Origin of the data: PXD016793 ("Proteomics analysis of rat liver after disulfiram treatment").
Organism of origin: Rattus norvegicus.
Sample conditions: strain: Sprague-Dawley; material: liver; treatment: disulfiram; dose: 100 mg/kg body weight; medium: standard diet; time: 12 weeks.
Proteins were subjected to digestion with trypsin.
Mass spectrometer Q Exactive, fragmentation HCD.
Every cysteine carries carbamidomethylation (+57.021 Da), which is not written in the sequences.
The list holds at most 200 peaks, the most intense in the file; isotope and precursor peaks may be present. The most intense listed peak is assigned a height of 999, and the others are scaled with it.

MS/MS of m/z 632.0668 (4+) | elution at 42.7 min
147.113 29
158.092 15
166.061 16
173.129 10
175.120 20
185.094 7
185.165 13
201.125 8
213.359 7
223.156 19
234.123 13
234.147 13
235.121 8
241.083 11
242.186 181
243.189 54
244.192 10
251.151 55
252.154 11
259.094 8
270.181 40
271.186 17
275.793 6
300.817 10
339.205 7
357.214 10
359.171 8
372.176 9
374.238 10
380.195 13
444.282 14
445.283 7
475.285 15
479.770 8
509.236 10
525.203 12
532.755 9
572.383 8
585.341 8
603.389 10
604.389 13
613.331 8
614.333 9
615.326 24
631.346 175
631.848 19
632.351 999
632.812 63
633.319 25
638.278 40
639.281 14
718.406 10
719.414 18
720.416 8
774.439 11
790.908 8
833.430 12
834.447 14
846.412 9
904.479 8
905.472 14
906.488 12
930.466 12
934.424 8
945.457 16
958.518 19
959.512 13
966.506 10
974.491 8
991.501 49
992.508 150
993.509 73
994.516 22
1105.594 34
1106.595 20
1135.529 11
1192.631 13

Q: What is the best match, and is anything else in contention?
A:
- LHEEEPPQNMKPHPSSDKPLSK (prob. 0.99)

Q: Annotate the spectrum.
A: 147.113 (y1+), 223.156 (a2+), 234.147 (y2+), 251.151 (b2+), 252.154 (b2+ iso1), 380.195 (b3+), 444.282 (y4+), 445.283 (y4+ iso1), 479.770 (y9++), 509.236 (b4+), 572.383 (y5+), 638.278 (b5+), 639.281 (b5+ iso1), 774.439 (y7+), 958.518 (y9+), 1192.631 (y11+)